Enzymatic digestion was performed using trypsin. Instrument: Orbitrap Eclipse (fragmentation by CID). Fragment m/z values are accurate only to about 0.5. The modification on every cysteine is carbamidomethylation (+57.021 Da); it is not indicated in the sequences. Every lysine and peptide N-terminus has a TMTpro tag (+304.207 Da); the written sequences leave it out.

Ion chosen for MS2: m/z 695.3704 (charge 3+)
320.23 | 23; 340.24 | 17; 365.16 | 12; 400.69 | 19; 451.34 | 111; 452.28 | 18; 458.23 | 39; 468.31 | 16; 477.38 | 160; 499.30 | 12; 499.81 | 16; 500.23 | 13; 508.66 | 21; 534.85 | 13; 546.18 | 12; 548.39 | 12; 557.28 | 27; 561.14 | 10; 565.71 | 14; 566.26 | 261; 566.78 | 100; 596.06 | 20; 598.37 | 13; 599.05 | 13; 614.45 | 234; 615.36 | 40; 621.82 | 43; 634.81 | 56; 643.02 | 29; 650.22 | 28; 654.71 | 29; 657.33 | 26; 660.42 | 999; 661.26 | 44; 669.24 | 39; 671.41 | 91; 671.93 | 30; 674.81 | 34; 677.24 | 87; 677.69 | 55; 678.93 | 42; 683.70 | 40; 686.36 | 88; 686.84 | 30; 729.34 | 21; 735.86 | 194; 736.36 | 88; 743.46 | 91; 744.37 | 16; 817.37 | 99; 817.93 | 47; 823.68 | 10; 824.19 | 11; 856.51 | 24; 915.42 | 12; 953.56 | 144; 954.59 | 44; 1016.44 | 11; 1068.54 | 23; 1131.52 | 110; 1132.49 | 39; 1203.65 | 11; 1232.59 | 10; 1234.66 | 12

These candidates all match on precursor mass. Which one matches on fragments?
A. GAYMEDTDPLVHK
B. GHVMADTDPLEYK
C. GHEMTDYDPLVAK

GHVMADTDPLEYK, labeled B.

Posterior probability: 99%
Peak labels:
* 451.34 = y1
* 452.28 = y1 M+1
* 458.23 = b6^2
* 477.38 = y5^2
* 557.28 = b8-H2O^2
* 566.26 = b8^2
* 614.45 = y2
* 615.36 = y2 M+1
* 643.02 = y8^2
* 671.41 = b10^2
* 729.34 = b4
* 735.86 = b11^2
* 743.46 = y3
* 744.37 = y3 M+1
* 817.37 = b12^2
* 856.51 = y4
* 953.56 = y5
* 954.59 = y5 M+1
* 1068.54 = y6
* 1131.52 = b8
* 1132.49 = b8 M+1